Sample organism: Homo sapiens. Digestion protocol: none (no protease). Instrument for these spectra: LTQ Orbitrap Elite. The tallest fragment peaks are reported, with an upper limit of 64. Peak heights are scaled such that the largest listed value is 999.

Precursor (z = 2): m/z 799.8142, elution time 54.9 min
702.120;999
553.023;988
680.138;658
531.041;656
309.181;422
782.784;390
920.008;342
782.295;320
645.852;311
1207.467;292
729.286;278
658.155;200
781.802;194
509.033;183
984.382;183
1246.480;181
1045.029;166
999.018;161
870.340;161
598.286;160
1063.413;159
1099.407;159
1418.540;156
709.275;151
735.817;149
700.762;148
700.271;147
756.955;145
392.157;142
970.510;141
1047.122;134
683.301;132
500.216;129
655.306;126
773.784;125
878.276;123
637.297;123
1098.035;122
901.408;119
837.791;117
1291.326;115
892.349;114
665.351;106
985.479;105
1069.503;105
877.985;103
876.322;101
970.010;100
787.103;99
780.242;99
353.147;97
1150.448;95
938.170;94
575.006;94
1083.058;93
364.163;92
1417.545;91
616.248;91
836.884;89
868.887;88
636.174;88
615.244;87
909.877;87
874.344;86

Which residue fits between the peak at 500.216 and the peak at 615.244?
It works out to 115.028, which fits aspartate (D) (residue mass 115.027).

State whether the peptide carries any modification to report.
No, there is none to report.

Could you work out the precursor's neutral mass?
The calculation (m/z − 1.00728) × 2 returns 1597.614 Da.

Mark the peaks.
m/z 353.15: y3
m/z 500.22: y4
m/z 615.24: y5
m/z 729.29: y6
m/z 892.35: y7
m/z 1063.41: y9
m/z 1150.45: y10
m/z 1207.47: y11
m/z 392.16: b4
m/z 870.34: b9
m/z 984.38: b10
m/z 1099.41: b11
m/z 1246.48: b12
m/z 1417.55: b14
m/z 874.34: y7-H2O
m/z 364.16: a4
m/z 1418.54: b14 iso1

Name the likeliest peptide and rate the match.
GGNYGSGNYNDFGNY
Estimated probability: 99%

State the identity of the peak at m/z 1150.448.
m/z 1150.448 = y10; the last 10 residues (SGNYNDFGNY), charge 1+.

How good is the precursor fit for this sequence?
The m/z should be 799.8108 in theory, so the error is +4.3 ppm.

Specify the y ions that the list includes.
y3, y4, y5, y6, y7, y9, y10 and y11.